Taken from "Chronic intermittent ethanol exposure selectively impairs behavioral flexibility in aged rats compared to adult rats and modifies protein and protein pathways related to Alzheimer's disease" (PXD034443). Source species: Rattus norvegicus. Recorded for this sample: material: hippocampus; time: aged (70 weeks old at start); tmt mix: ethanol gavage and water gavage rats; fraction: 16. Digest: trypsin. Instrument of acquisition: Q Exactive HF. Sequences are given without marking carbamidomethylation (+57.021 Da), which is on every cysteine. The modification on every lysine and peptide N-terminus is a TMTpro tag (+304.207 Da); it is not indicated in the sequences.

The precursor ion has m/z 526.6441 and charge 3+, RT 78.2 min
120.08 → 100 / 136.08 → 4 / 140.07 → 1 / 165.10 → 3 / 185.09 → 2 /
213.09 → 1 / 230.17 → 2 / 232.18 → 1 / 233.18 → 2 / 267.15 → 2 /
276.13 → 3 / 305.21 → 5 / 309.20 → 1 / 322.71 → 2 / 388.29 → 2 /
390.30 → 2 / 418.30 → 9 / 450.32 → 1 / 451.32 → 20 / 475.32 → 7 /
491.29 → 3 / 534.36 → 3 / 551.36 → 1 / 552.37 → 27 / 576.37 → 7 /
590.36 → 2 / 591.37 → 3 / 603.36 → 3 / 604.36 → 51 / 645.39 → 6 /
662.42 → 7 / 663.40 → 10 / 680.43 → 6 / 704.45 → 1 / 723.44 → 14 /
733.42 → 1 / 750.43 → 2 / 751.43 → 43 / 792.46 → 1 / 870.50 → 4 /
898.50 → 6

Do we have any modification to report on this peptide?
No, none to report.

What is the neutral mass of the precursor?
Subtract 1.00728 from the m/z and multiply the result by 3: 1576.910 Da.

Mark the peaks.
y1 +K 451.32, y2 +T 552.37, y3 +Q 680.43, b1 +L 418.30, b2 +G 475.32, b3 +E 604.36, b4 +F 751.43, b5 +F 898.50, y2-H2O 534.36, y3-H2O 662.42, y3-NH3 663.40, b4-H2O 733.42, a1 390.30, a3 576.37, a4 723.44, a5 870.50, FQ internal 276.13, Imm-F 120.08, cleaved tag 305.21

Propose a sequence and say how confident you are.
1. LGEFFQTK | confident, 99%

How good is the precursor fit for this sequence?
Theory gives m/z 526.6443; the error is then -0.4 ppm.